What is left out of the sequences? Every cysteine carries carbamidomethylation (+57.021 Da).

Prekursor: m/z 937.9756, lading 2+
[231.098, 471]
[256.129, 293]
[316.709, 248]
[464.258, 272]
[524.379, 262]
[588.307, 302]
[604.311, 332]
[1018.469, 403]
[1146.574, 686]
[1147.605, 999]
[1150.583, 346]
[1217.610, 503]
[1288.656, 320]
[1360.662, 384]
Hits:
  SSVIEAAAKLEGDEATGAR | 90%
Modified residues: none | Precursor error: -0.8 ppm | Backbone bonds with an ion: 5 of 18 | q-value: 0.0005 | Species: Ferrimicrobium acidiphilum | Precursor neutral mass: 1873.937 Da | Order not fixed by the main ion series: S1-A6, L10-D13, E14-R19
Peak identities:
[231.098, 471] [?]
[256.129, 293] [b3-H2O+]
[316.709, 248] [?]
[464.258, 272] [?]
[524.379, 262] [?]
[588.307, 302] [?]
[604.311, 332] [y6+]
[1018.469, 403] [y10+]
[1146.574, 686] [y11+]
[1147.605, 999] [?]
[1150.583, 346] [?]
[1217.610, 503] [y12+]
[1288.656, 320] [y13+]
[1360.662, 384] [?]

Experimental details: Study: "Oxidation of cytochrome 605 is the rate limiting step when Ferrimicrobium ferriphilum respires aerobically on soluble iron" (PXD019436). The sample was prepared from Ferrimicrobium acidiphilum DSM 19497. Conditions of this sample: strain: DSM 19497; material: cells. enzyme=trypsin. These are HCD spectra acquired on Orbitrap Fusion.